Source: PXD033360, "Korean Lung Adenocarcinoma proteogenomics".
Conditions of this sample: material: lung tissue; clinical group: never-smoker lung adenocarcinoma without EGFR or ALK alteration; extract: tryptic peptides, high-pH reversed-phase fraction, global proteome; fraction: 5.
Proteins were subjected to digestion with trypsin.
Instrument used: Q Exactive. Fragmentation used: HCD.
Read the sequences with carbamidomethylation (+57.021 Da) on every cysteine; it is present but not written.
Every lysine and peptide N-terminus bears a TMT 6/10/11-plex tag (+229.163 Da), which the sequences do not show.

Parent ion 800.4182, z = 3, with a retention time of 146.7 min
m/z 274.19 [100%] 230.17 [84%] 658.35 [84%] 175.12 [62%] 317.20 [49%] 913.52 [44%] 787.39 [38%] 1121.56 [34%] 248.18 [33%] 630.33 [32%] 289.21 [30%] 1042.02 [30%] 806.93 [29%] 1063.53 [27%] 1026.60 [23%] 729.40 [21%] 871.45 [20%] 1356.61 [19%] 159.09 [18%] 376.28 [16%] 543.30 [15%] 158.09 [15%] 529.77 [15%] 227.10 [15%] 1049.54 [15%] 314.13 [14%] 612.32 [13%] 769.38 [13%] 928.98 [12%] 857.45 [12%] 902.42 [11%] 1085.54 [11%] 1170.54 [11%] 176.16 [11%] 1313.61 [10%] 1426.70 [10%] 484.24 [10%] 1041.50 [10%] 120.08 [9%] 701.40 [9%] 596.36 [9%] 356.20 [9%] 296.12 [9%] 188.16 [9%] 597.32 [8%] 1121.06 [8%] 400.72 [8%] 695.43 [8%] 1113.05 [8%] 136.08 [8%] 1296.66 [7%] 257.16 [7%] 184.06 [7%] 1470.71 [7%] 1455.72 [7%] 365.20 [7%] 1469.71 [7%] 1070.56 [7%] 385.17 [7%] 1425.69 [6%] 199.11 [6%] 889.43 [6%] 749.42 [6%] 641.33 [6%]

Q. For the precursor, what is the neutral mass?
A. Multiplying (m/z − 1.00728) by 3 gives a neutral mass of 2398.233 Da.

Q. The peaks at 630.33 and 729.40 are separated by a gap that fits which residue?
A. Peak-to-peak difference 99.07; matches valine (V), residue mass 99.07.

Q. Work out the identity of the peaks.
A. 175.12 [y1]; 274.19 [y2]; 658.35 [y6]; 787.39 [y7]; 902.42 [y8]; 529.77 [y9(2+)]; 928.98 [y16(2+)]; 1042.02 [y18(2+)]; 317.20 [b1]; 543.30 [b3]; 630.33 [b4]; 729.40 [b5]; 913.52 [b7]; 1026.60 [b8]; 749.42 [b11(2+)]; 806.93 [b12(2+)]; 871.45 [b13(2+)]; 1063.53 [b17(2+)]; 158.09 [y1-NH3]; 257.16 [y2-NH3]; 641.33 [y6-NH3]; 769.38 [y7-H2O]; 1041.50 [y9-NH3]; 1170.54 [y10-NH3]; 1356.61 [y11-NH3]; 1469.71 [y12-NH3]; 612.32 [b4-H2O]; 289.21 [a1]; 701.40 [a5]; 199.11 [int PE-CO]; 227.10 [int PE]; 296.12 [int PES-H2O]; 314.13 [int PES]; 385.17 [int EPGT]; 484.24 [int PESVA]; 597.32 [int PESVAL]; 159.09 [immonium W]; 230.17 [intact tag]; 1470.71 [y12-NH3 isotope]

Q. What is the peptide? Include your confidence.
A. SPESVALIWERDEPGTEVR (confident)

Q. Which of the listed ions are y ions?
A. y1, y2, y6, y7, y8, y9, y16 and y18.

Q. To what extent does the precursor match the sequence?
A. A theoretical m/z of 800.4183 puts the error at -0.2 ppm.

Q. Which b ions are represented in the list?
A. b1, b3, b4, b5, b7, b8, b11, b12, b13 and b17.